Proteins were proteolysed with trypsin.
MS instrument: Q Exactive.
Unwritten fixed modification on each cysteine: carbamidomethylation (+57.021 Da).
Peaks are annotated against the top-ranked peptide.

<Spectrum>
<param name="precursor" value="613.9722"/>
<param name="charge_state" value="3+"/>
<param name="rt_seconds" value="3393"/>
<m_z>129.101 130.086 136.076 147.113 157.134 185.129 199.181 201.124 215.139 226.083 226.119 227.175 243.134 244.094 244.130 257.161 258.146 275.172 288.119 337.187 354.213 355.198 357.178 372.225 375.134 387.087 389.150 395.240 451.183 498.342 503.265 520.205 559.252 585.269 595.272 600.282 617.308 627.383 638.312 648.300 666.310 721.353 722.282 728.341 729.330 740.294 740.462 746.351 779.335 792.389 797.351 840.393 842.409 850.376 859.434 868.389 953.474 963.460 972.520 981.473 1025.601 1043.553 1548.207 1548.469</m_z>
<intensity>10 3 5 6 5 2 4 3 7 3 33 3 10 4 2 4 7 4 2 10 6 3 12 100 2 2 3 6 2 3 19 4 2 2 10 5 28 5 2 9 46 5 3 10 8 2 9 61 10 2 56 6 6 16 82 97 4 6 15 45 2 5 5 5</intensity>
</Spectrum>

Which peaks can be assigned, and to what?
y(1) = 147.113 | y(2) = 275.172 | y(3) = 372.225 | y(4) = 503.265 | y(5) = 617.308 | y(6) = 746.351 | y(7) = 859.434 | y(8) = 972.520 | y(9) = 1043.553 | b(5) = 595.272 | b(6) = 666.310 | b(7) = 797.351 | b(8) = 868.389 | b(9) = 981.473 | y(1)-H2O = 129.101 | y(1)-NH3 = 130.086 | y(2)-H2O = 257.161 | y(2)-NH3 = 258.146 | y(3)-H2O = 354.213 | y(3)-NH3 = 355.198 | y(5)-NH3 = 600.282 | y(6)-H2O = 728.341 | y(6)-NH3 = 729.330 | y(7)-NH3 = 842.409 | b(6)-H2O = 648.300 | b(7)-H2O = 779.335 | b(8)-H2O = 850.376 | b(9)-H2O = 963.460 | a(6) = 638.312 | a(8) = 840.393 | a(9) = 953.474 | int(AI-CO) = 157.134 | int(AI) = 185.129 | int(IL-CO) = 199.181 | int(LE-CO) = 215.139 | int(EN-H2O) = 226.083 | int(PQ) = 226.119 | int(IL) = 227.175 | int(LE) = 243.134 | int(EN) = 244.094 | int(TDA) = 288.119 | int(LEN) = 357.178 | int(ENM) = 375.134 | int(DAMA) = 389.150 | int(YTDA) = 451.183 | imm(Y) = 136.076

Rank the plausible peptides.
* KSYTDAMAILENMPQK, 99%
Another precursor seems to contribute: SNGDIIELPIR (2+, m/z 613.84): y(4) = 498.342 | y(5) = 627.383 | y(6) = 740.462 | y(9) = 1025.601